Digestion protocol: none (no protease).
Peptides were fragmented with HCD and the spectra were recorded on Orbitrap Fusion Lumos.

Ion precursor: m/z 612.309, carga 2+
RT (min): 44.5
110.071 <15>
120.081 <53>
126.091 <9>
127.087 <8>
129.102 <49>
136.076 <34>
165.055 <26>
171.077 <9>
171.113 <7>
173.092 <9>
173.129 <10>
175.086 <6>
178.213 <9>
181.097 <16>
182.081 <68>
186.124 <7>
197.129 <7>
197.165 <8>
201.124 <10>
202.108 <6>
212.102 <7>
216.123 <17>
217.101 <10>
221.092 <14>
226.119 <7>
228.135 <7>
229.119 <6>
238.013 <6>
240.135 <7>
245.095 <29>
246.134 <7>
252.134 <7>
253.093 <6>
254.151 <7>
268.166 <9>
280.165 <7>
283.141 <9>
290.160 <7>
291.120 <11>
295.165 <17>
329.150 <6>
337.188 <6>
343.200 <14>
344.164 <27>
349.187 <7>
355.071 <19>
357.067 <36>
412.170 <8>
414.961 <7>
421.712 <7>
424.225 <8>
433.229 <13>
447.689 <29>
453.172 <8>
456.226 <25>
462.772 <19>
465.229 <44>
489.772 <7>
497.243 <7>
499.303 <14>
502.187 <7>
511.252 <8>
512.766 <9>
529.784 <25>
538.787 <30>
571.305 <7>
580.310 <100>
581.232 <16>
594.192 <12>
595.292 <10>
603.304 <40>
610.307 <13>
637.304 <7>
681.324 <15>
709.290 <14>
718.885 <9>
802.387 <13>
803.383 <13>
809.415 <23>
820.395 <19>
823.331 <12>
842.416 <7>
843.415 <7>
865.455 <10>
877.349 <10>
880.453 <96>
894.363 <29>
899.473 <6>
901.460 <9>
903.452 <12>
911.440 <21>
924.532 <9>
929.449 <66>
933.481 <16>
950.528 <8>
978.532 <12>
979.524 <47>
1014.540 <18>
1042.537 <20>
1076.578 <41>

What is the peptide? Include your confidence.
1. M[+15.9949]PVAAREASIY, confident, 99%

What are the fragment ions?
136.08: Y immonium, 181.10: b2-CH4SO+, 182.08: y1+, 217.10: a2+, 245.10: b2+, 268.17: int. PVA, 280.17: b3-CH4SO+, 295.17: y2+, 344.16: b3+, 421.71: b8++, 456.23: b9-H2O++, 465.23: b9++, 512.77: b10-H2O++, 529.78: y10-H2O++, 538.79: y10++, 580.31: precursor-CH4SO++, 603.30: precursor-H2O++, 809.42: y7+, 842.42: b8+, 843.42: b8+ isotope, 865.46: b9-CH4SO+, 880.45: y8+, 901.46: a9+, 911.44: b9-H2O+, 929.45: b9+, 978.53: b10-CH4SO+, 979.52: y9+, 1014.54: a10+, 1042.54: b10+, 1076.58: y10+

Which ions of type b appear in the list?
b2, b3, b8, b9 and b10.